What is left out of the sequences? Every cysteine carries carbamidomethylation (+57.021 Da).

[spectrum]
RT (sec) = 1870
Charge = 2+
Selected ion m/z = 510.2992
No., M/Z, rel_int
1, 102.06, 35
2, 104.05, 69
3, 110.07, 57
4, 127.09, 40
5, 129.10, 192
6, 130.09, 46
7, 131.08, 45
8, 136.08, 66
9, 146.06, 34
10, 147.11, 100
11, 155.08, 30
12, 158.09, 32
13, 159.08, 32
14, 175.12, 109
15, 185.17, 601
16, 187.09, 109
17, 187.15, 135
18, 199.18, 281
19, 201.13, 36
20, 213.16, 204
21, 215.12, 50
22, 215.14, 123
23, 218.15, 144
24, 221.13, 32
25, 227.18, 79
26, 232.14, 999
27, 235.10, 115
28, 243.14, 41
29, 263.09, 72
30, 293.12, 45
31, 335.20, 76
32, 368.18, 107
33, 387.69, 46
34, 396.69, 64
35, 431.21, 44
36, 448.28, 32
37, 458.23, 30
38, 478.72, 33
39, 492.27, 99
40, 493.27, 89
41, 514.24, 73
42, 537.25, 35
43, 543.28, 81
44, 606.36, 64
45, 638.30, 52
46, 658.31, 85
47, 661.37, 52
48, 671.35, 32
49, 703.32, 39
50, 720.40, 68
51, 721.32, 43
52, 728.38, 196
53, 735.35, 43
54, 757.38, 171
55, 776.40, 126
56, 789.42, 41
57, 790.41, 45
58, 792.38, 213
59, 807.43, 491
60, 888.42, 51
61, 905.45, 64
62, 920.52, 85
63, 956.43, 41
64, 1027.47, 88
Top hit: VLSNGTLSTK
Conf.: almost certain
Molecular formula: C43H78N12O16
Bonds covered: 7 of 9
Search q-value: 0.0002
Protein match: Large ribosomal subunit protein uL15 (rplO, A0A1D2LJQ8)
Residues: 111-120
Protein's organism: Brochothrix thermosphacta
Marked peaks: y1 = 147.11, y3 = 335.20, y4 = 448.28, y6 = 606.36, y7 = 720.40, y8 = 807.43, y9 = 920.52, b2 = 213.16, y1-H2O = 129.10, y1-NH3 = 130.09, y8-H2O = 789.42, y8-NH3 = 790.41, a2 = 185.17
Another precursor seems to contribute: LLGPTNTM(+15.99)R, 2+, precursor 509.78. Ions: y1 = 175.12, b2 = 227.18, y4 = 537.25, y5 = 638.30, y6 = 735.35, y7 = 792.38

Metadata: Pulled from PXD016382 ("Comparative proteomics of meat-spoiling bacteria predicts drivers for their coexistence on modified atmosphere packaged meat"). Conditions of this sample: material: bacterial cells; medium: meat simulation medium; time: exponential growth phase. Enzymatic digestion was performed using trypsin. MS instrument: Q Exactive HF-X | fragmentation: HCD.